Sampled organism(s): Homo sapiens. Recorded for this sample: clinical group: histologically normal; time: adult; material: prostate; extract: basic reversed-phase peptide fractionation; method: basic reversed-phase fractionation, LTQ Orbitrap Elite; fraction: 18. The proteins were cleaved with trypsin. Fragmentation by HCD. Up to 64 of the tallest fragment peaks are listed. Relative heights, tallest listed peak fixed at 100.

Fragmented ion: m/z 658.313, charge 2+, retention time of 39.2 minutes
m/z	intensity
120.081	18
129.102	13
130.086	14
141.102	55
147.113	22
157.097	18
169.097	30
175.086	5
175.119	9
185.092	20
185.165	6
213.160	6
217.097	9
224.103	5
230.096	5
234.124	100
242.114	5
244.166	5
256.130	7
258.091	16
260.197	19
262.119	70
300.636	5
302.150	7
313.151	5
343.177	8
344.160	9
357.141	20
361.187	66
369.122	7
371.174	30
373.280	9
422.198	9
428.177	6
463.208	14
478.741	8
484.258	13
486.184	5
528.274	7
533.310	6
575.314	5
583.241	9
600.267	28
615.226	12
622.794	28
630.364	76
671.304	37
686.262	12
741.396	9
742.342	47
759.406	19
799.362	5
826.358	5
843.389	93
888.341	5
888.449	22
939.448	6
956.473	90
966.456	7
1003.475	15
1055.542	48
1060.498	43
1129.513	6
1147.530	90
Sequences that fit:
1. APSGN[+0.9840]EEPC[+57.0215]LLK 99%
Modifications: deamidation on N5 and carbamidomethylation on C9; Molecular formula: C55H90N14O21S; Calculated mass: 1314.6126 Da; From protein: Filamin-C (FLNC, Q14315); Location: 1983-1994; Organism: Homo sapiens; Residues the ladder does not order: none
Assigned peaks:
* 129.102 = y1-H2O
* 130.086 = y1-NH3
* 141.102 = a2
* 147.113 = y1
* 169.097 = b2
* 224.103 = internal PSG-H2O
* 242.114 = internal PSG
* 256.130 = b3
* 260.197 = y2
* 313.151 = b4
* 357.141 = internal PSGN[+0.9840]
* 371.174 = internal PC[+57.0215]L
* 373.280 = y3
* 428.177 = b5
* 484.258 = internal PC[+57.0215]LL
* 486.184 = internal PSGN[+0.9840]E
* 533.310 = y4
* 615.226 = internal PSGN[+0.9840]EE
* 622.794 = y11^2
* 630.364 = y5
* 686.262 = b7
* 741.396 = y6-H2O
* 759.406 = y6
* 888.449 = y7
* 1003.475 = y8
* 1060.498 = y9
* 1129.513 = y10-H2O
* 1147.530 = y10